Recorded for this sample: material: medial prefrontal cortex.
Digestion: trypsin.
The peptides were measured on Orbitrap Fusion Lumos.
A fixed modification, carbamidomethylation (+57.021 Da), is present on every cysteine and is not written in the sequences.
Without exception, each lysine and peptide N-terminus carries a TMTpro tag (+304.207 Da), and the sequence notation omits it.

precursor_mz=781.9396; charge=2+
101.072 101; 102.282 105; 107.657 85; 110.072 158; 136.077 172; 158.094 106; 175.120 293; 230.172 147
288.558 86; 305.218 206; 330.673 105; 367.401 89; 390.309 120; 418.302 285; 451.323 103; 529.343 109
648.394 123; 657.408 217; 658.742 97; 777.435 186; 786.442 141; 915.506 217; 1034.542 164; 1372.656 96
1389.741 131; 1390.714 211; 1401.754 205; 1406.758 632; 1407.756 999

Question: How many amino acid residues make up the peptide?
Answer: Peptide length = 10 residues.

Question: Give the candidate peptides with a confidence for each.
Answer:
1. ITEEEQLQLR, 99%

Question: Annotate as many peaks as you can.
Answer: 101.072: Imm-Q, 158.094: y1-NH3+, 175.120: y1+, 305.218: cleaved tag, 390.309: a1+, 418.302: b1+, 529.343: y4+, 648.394: b3+, 657.408: y5+, 777.435: b4+, 786.442: y6+, 915.506: y7+, 1034.542: b6+

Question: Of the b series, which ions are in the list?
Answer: b1, b3, b4 and b6.

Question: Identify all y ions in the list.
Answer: y1, y4, y5, y6 and y7.

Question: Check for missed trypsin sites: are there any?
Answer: Missed cleavages: none.